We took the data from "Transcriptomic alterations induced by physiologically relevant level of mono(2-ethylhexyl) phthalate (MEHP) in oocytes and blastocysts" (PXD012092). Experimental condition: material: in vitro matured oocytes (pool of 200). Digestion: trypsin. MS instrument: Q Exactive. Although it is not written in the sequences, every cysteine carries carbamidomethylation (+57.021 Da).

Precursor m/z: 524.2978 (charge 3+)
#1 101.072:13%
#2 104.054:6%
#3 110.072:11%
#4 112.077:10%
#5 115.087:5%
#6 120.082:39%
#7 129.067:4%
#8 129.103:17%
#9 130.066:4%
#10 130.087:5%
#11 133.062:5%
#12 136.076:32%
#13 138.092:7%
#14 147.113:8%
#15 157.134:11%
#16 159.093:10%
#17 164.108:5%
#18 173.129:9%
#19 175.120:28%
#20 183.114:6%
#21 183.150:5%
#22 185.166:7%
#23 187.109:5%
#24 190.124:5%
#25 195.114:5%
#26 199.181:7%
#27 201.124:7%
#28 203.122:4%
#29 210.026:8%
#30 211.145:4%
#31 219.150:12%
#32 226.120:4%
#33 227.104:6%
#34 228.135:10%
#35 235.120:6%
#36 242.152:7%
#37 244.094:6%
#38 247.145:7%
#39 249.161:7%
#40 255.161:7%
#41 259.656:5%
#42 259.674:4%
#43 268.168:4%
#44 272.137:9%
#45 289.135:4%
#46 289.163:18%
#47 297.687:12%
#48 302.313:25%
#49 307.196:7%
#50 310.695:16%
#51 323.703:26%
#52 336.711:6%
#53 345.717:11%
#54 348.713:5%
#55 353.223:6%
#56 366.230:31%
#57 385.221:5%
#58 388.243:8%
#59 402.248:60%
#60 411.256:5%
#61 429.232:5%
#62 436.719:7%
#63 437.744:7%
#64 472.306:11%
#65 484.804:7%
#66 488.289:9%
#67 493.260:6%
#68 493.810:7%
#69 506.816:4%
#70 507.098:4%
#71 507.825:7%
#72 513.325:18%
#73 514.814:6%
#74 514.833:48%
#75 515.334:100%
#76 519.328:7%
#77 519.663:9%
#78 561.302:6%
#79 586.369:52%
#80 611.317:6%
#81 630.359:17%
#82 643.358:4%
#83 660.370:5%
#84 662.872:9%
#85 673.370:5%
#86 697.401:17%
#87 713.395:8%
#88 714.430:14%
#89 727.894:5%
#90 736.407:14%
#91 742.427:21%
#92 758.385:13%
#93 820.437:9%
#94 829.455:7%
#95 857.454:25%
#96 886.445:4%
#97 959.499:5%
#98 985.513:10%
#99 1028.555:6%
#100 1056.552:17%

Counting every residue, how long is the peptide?
13 residues long.

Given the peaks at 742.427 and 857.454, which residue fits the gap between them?
The gap amounts to 115.027; the matching residue is aspartate (D) at residue mass 115.027.

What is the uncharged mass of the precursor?
It comes to 1569.872 Da, via (m/z − 1.00728) × 3.

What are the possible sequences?
VFRLPEDQAIINR
Posterior probability: 0.99

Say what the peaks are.
y4 515.33
y3 402.25
y5 586.37
immonium F 120.08
y1 175.12
b7 857.45
b6 742.43
y2 289.16
b9 1056.55
y6-NH3 697.40
y6 714.43
y12++ 736.41
immonium Q 101.07
a2 219.15
b8 985.51
internal IN 228.14
y2-NH3 272.14
y11++ 662.87
b2 247.15
b5++ 307.20
y7 829.46
b8++ 493.26
internal PE 227.10
a9 1028.56
internal DQ 244.09
internal LP-CO 183.15
y12-NH3++ 727.89
y3-NH3 385.22
b7++ 429.23
internal LP 211.15

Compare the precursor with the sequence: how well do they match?
Using the theoretical m/z of 524.2949, one obtains an error of +5.6 ppm.